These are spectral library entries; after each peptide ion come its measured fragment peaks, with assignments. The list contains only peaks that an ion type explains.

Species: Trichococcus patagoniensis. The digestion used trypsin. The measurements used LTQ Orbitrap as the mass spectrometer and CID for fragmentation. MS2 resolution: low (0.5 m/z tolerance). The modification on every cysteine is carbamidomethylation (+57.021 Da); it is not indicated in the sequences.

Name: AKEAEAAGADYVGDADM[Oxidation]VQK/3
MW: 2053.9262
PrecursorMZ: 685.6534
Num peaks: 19
440.14 10 y8(2+)
504.03 6 y4-17
528.96 4 b5
539.07 14 b11(2+)
571.27 5 y10(2+)
588.49 27 b12(2+)
599.96 8 b6
617.24 15 b13(2+)
635.96 8 y5
663.99 6 y12(2+)
674.35 11 b14(2+)
767.63 5 b16(2+)
822.20 6 y7
879.13 100 y8
914.14 5 b10
919.40 10 y18-18(2+)
954.59 69 b19(2+)
978.42 14 y9
1077.05 10 b11
Probability correct: 99%

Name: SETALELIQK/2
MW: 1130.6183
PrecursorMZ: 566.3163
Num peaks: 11
216.99 59 b2
317.79 20 b3
388.20 34 y3
458.23 15 y8(2+)
483.25 19 y4-18
502.26 32 b5
557.19 85 precursor-18(2+)
630.20 87 y5
726.21 14 b7-18 or y6-17
743.02 60 y6
915.39 100 y8
Probability correct: 99%

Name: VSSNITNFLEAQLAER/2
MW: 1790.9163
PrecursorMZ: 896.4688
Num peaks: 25
375.29 21 y3
473.36 6 a5
488.19 16 y4
501.07 25 b5
584.36 13 b6-18
616.39 31 y5
687.48 40 y6
699.38 8 b7-17
716.09 8 b7
798.36 9 y7-18
816.44 41 y7
863.24 28 b8
929.40 65 y8
959.38 24 b9-17
976.32 22 b9
1076.40 38 y9
1105.42 7 b10
1176.59 10 b11
1190.58 45 y10
1273.65 8 y11-18
1291.57 100 y11
1304.27 32 b12
1400.51 17 b13-17
1470.74 18 b14-18
1488.58 28 b14
Probability correct: 99%

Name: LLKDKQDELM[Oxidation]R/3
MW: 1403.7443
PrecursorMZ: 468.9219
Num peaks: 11
421.31 7 b7(2+)
435.16 6 y3
459.35 26 y7-18(2+)
525.87 14 y8(2+)
564.21 9 y4
580.89 12 y9-18(2+)
589.88 100 y9(2+)
598.22 7 b5
646.42 25 y10(2+)
679.22 8 y5
708.28 28 b6-18
Probability correct: 99%